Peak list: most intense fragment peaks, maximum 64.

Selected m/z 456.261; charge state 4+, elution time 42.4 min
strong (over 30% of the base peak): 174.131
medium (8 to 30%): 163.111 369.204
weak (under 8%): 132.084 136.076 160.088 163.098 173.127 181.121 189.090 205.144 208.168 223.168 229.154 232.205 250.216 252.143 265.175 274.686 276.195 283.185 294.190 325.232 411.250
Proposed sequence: [iTRAQ8plex]-LYSDFLGDRK[iTRAQ8plex] - low
Peak assignments:
- 136.076: imm. Y

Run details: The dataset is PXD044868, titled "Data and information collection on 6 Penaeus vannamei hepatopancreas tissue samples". The material is from Penaeus vannamei. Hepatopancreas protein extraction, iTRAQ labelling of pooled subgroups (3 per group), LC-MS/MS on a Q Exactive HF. Recorded for this sample: material: hepatopancreas; treatment: white spot syndrome virus infection; time: 12 h post infection. Enzyme used for proteolysis: trypsin. Data were collected on Q Exactive HF.